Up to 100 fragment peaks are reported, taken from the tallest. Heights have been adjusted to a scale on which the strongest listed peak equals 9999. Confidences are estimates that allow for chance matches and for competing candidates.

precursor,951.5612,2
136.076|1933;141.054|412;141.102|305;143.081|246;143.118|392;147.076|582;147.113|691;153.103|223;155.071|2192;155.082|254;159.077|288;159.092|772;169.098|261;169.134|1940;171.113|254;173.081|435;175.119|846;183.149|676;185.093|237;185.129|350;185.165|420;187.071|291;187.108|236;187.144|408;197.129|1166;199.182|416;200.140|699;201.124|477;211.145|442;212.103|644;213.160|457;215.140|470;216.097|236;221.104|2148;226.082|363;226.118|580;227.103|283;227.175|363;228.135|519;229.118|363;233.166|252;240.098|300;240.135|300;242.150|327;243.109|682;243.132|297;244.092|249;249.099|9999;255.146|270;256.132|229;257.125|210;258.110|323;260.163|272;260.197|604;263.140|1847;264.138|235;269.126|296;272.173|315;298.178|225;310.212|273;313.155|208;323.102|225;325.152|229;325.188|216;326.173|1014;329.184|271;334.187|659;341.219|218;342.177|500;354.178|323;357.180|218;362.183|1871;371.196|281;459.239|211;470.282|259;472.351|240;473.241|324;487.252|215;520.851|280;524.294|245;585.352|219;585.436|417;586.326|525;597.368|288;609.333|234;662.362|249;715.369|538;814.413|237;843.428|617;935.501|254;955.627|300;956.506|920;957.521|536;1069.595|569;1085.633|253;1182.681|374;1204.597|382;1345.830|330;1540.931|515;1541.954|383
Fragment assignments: 147.113 (y1) | 221.104 (a2) | 249.099 (b2) | 260.197 (y2) | 310.212 (int(IPV)) | 326.173 (int(PVE)) | 334.187 (a3) | 362.183 (b3) | 371.196 (int(LEQ)) | 459.239 (b4) | 472.351 (y4) | 473.241 (int(PVEF)) | 585.436 (y5) | 586.326 (int(PVEFL)) | 715.369 (int(PVEFLE)) | 955.627 (y8) | 1204.597 (b10) | 1540.931 (y13)
Hits:
#1 [Gln->pyro-Glu]-QHIPVEFLEQILLVLK: 99%
Mods: cyclisation to pyroglutamate on the N-terminus | Molecular formula: C92H148N20O23 | Calculated mass: 1901.1026 Da | Share of listed intensity explained: 36% | Bonds covered: 9 of 15 | Protein: Putative HTH-type transcriptional regulator rrf2-like (NITMOv2_3195, A0A0K2GFG9) | Organism: Nitrospira moscoviensis

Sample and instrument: Taxon: Nitrospira moscoviensis. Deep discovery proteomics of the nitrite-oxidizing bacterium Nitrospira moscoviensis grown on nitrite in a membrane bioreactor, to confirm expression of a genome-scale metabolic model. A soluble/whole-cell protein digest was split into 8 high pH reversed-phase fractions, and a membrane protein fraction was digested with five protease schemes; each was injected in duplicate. Sample details: strain: M-1; genome: NZ_CP011801.1; material: cells; medium: NOB mineral salts medium with nitrite; setting: membrane bioreactor, steady state; extract: membrane protein fraction (DDM solubilised). The sample was digested using trypsin. Spectrometer: Q Exactive.